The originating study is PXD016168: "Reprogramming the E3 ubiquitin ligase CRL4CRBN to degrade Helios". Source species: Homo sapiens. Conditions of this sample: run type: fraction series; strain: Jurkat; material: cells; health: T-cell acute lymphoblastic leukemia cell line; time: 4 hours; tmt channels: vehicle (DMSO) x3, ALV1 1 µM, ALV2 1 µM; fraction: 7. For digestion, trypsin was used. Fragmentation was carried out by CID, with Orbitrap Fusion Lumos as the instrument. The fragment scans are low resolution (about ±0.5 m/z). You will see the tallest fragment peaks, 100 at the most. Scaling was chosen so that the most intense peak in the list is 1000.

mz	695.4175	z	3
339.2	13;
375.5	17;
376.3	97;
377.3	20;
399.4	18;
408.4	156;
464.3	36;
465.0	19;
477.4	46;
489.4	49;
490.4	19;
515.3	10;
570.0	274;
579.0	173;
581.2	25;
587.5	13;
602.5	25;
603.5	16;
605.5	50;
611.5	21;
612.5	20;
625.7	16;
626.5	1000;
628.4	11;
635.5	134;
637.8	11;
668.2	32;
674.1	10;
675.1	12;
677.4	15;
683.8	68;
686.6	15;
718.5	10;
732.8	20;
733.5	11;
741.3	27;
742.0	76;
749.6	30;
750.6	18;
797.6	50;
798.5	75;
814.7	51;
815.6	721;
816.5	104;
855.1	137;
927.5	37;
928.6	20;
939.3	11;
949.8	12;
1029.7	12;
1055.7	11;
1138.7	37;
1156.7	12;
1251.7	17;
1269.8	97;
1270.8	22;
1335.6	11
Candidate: [TMT6plex]-ADVIADIQTIPIQTK[TMT6plex]
Match probability: 0.99
Calculated mass: 2083.2295 Da | Precursor mass error: +0.6 ppm | Bonds covered: 8 of 14 | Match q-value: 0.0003 | Protein: Protein PRR14L (PRR14L, Q5THK1) | Residues: 698-712 | Residues whose order the peaks leave open: A1-D6, P11-I12
Interpreted peaks: 626.5 -> b10-H2O++; 815.6 -> y5; 570.0 -> b9-H2O++; 579.0 -> b9++; 408.4 -> y5++; 855.1 -> b14++; 635.5 -> b10++; 816.5 -> y5 M+1; 1269.8 -> b10; 376.3 -> y1; 798.5 -> y5-NH3; 814.7 -> b6; 797.6 -> y5-H2O; 605.5 -> y3; 477.4 -> y2; 927.5 -> b7; 1138.7 -> b9-H2O; 464.3 -> b7++; 377.3 -> y1 M+1; 1029.7 -> y7; 1156.7 -> b9; 1055.7 -> b8